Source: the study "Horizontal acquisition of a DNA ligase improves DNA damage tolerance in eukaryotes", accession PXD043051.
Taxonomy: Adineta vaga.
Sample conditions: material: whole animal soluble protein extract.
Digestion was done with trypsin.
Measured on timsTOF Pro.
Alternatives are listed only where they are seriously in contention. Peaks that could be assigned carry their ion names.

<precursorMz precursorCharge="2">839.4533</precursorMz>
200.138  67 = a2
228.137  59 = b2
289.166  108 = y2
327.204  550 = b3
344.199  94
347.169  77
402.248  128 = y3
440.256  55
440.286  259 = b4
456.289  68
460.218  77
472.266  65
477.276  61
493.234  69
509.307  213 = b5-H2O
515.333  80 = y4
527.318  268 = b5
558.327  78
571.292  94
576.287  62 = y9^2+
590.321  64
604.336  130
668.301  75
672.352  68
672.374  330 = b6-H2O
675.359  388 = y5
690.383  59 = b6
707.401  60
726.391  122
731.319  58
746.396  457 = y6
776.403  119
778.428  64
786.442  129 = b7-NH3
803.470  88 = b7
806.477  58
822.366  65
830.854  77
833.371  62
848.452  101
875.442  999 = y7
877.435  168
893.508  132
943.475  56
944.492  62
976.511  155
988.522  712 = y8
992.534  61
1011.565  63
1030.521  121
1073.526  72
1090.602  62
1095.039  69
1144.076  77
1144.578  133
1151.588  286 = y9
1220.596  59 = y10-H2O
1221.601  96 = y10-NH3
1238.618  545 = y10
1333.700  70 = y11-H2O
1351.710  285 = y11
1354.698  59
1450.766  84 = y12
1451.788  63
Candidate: NIVLSYLEAC(+57.02)LINR (0.99)
PTMs: carbamidomethylation on C10
Molecular formula: C74H124N20O22S
Calculated mass: 1676.8920 Da
Mass error: +0.0 ppm
Bonds covered: 11 of 13
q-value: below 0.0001
Order taken from the database: N1-I2, N13-R14